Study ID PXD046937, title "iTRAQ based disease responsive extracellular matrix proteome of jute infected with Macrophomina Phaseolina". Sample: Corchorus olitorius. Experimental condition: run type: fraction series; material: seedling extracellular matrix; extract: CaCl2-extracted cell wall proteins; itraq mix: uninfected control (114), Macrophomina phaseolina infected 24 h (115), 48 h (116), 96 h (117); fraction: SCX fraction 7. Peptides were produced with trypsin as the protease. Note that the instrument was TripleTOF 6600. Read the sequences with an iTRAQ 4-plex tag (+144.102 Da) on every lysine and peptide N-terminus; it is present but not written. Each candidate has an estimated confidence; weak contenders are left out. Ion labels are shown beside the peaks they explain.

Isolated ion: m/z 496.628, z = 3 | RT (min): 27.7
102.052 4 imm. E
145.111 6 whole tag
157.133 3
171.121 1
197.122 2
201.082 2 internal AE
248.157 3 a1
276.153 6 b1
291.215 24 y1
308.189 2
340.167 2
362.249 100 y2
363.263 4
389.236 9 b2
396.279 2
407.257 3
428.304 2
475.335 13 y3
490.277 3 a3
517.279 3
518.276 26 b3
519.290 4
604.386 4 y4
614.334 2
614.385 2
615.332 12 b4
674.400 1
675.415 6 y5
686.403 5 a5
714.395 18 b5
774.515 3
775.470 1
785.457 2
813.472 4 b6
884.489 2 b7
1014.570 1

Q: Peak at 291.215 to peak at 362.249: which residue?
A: Spacing 71.034 -> alanine (A), residue mass 71.037.

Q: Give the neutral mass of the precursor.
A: Mass (neutral) 1486.862 Da, computed as (m/z − 1.00728) × 3.

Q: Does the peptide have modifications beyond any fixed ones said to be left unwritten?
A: No, none to report.

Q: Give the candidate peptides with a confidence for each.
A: MIEPVVAELAK
Estimated confidence: 99%
Other candidates: -

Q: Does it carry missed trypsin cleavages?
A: Count: 0.

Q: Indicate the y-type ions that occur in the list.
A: y1, y2, y3, y4 and y5.

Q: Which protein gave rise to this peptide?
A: Thioredoxin (COLO4_33803, A0A1R3GR96), residues 114 to 124.

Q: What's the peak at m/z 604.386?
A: The peak at m/z 604.386 is the ion y4, which here means the last 4 residues (ELAK), charge 1+.